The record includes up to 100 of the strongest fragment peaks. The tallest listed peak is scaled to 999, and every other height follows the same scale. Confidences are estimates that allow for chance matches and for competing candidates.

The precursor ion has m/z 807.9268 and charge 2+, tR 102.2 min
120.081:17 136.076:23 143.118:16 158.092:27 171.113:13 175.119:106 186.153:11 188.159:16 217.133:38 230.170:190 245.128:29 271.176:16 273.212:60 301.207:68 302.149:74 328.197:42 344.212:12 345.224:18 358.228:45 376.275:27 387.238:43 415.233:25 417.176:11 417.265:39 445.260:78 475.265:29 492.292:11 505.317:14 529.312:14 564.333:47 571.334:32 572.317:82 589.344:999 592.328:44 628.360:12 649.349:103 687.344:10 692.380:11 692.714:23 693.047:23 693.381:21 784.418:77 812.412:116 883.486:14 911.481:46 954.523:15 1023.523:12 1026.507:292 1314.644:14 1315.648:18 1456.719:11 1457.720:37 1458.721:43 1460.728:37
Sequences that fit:
  (tmt)-AGSFGYVDPFGIR, 0.99
Mods: a TMT 6/10/11-plex tag on the N-terminus
Calculated monoisotopic mass: 1613.8405 Da
Cleavages seen: 11 of 12
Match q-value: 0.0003
Protein match: GH27759p (Dmel\CG1136, Q9VZJ2)
Measured neutral mass: 1613.839 Da
Stretches of unproven order: G11-I12
Peak annotations:
175.119	y1
345.224	y3
492.292	y4
589.344	y5
1023.523	y9
1314.644	y12
301.207	b1
358.228	b2
445.260	b3
592.328	b4
649.349	b5
812.412	b6
911.481	b7
1026.507	b8
158.092	y1-17
271.176	y2-17
328.197	y3-17
475.265	y4-17
572.317	y5-17
687.344	y6-17
273.212	a1
417.265	a3
564.333	a4
784.418	a6
883.486	a7
143.118	internal GI-28
171.113	internal GI
217.133	internal PF-28
245.128	internal PF
302.149	internal PFG
415.233	internal PFGI
417.176	internal DPFG
120.081	immonium F
136.076	immonium Y
230.170	cleaved tag
1315.648	y12 13C

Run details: Sample organism: Drosophila melanogaster. Experimental condition: run type: fraction series; strain: w1118; material: thorax (skeletal muscle), male; mixed conditions: age 1 week and 8 weeks; fraction: 3. Cleaved with trypsin. The spectra come from Orbitrap Fusion, and fragmentation was by HCD.